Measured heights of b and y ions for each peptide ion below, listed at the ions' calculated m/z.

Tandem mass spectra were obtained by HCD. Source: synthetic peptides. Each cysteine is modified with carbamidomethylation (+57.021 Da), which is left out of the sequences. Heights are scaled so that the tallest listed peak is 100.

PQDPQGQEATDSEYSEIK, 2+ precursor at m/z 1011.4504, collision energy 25
341.146,100% b3
841.381,73% y15^2
1681.755,45% y15
226.119,36% b2
855.409,27% y7
898.895,27% y16^2
1456.644,27% y13
260.197,18% y2
566.257,18% b5
751.337,18% b7
880.380,18% b8
1071.484,18% y9
1142.521,18% y10
1271.564,18% y11
147.113,9% y1
476.271,9% y4
639.335,9% y5
951.417,9% b9
970.436,9% y8
1167.491,9% b11

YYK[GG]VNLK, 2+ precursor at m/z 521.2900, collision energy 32
715.446,100% y5
878.509,22% y6
473.308,18% y4
147.113,13% y1
374.240,12% y3
439.758,12% y6^2
569.272,7% b3
260.197,4% y2
327.134,4% b2
895.467,1% b6

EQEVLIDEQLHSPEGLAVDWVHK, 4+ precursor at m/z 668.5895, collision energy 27
729.380,100% y19^3
691.685,85% y18^3
980.482,76% y17^2
653.990,55% y17^3
854.452,42% y7
684.346,39% y5
783.415,39% y6
1037.024,33% y18^2
258.108,24% b2
737.875,21% y13^2
284.172,18% y2
427.730,18% y7^2
569.319,18% y4
762.402,18% y20^3
805.417,18% y21^3
922.968,18% y16^2
147.113,15% y1
1093.566,15% y19^2
392.211,12% y6^2
858.447,12% y15^2
387.151,9% b3
486.219,9% b4
625.830,9% y11^2
599.304,6% b5
615.648,6% y16^3
794.418,6% y14^2
1024.557,6% y9
759.875,3% b13^2
824.397,3% b14^2
967.536,3% y8
1250.653,3% y11

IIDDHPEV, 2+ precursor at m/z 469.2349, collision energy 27
711.294,100% y6
824.378,52% y7
344.182,20% y3
227.175,14% b2
596.267,7% y5
118.086,4% y1
412.693,2% y7^2
820.384,2% b7
247.129,1% y2
342.202,1% b3

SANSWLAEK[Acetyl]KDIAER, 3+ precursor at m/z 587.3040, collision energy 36
1101.590,100% y9
551.299,70% y9^2
603.310,69% y5
607.841,68% y10^2
731.405,58% y6
488.283,56% y4
159.076,50% b2
1030.553,48% y8
901.510,45% y7
451.259,42% y7^2
1214.674,37% y10
175.119,31% y1
375.199,28% y3
700.880,23% y11^2
744.396,22% y12^2
801.418,16% y13^2
515.780,14% y8^2
273.119,8% b3
304.162,7% y2
360.151,5% b4
366.206,2% y6^2
1400.753,2% y11

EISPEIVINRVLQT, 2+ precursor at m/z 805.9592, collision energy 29
942.573,100% y8
843.505,82% y7
641.380,60% y11^2
1281.753,60% y11
730.421,45% y6
1055.657,43% y9
248.124,31% y2
1368.785,30% y12
243.134,26% b2
1363.794,23% b12
427.219,19% b4
1250.710,14% b11
616.378,13% y5
1184.700,13% y10
330.166,12% b3
556.261,12% b5
684.896,11% y12^2
361.208,10% y3
669.345,10% b6
768.414,8% b7
625.859,7% b11^2
1151.642,5% b10
120.066,3% y1
460.277,3% y4
746.430,3% b13^2
576.325,2% b10^2
881.498,2% b8
682.401,1% b12^2

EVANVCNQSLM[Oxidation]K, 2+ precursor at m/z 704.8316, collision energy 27
896.396,100% y7
736.366,31% y6
995.465,31% y8
1180.545,31% y10
229.118,29% b2
1109.508,27% y9
494.264,26% y4
294.148,22% y2
414.198,18% b4
590.776,17% y10^2
513.267,15% b5
147.113,12% y1
498.236,11% y8^2
407.232,10% y3
300.155,9% b3
622.323,9% y5
555.258,8% y9^2
448.702,5% y7^2
640.310,2% y11^2
673.297,2% b6
915.399,2% b8
787.340,1% b7

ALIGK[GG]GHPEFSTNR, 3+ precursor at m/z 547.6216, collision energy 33
672.326,100% y11^2
728.868,64% y12^2
850.405,62% y7
185.128,24% b2
494.236,22% y8^2
643.815,20% y10^2
624.310,14% y5
425.706,12% y7^2
1044.486,10% y9
477.242,7% y4
522.747,6% y9^2
753.353,6% y6
987.464,5% y8
175.119,4% y1
298.213,2% b3
390.210,2% y3
785.410,2% y13^2
289.162,1% y2
791.452,1% b7

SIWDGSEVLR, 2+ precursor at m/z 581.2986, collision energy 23
481.241,100% y8^2
961.474,58% y8
201.123,31% b2
775.394,26% y7
660.367,21% y6
387.203,7% b3
502.230,5% b4
603.346,4% y5
175.119,3% y1
288.203,3% y2
387.271,3% y3
516.314,3% y4
537.783,2% y9^2

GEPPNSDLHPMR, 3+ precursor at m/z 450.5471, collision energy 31
403.212,100% y3
533.759,84% y9^2
582.285,81% y10^2
187.071,22% b2
969.457,18% y8
327.181,17% y5^2
540.271,16% y4
175.119,15% y1
855.414,15% y7
485.232,14% y8^2
653.355,13% y5
1066.510,12% y9
381.177,9% b4
202.110,8% y3^2
270.639,8% y4^2
768.382,5% y6
306.159,4% y2
428.211,4% y7^2

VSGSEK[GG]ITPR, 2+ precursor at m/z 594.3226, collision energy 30
544.788,100% y9^2
373.219,82% y3
272.172,77% y2
1001.537,76% y8
486.303,60% y4
1088.569,51% y9
501.272,48% y8^2
728.441,38% y5
187.108,28% b2
857.484,28% y6
472.762,22% y7^2
944.516,21% y7
815.426,18% b7
916.473,17% b8
175.119,10% y1
364.724,8% y5^2
702.342,8% b6

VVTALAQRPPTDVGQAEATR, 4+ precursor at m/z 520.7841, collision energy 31
547.283,100% y5
476.246,77% y4
199.144,66% b2
798.908,66% y15^2
347.204,63% y3
855.450,53% y16^2
732.363,32% y7
763.390,24% y14^2
839.510,23% b8
300.192,17% b3
371.229,17% b4
699.360,17% y13^2
675.342,16% y6
625.349,14% b12^2
175.119,13% y1
484.313,13% b5
831.432,9% y8
555.350,8% b6
276.167,7% y2
621.310,7% y12^2
890.969,7% y17^2
674.883,5% b13^2
703.394,5% b14^2
274.145,4% y5^2
338.175,4% y6^2
1249.690,4% b12

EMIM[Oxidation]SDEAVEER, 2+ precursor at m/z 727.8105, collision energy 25
934.411,100% y8
597.769,68% y10^2
1081.447,68% y9
433.204,43% y3
261.090,37% b2
541.227,37% y9^2
847.379,29% y7
603.310,22% y5
732.352,22% y6
1194.531,22% y10
304.162,15% y2
374.174,12% b3
532.273,11% y4
175.119,9% y1
521.210,8% b4
663.289,4% y11^2
1022.417,3% b9
608.242,1% b5
723.269,1% b6
923.349,1% b8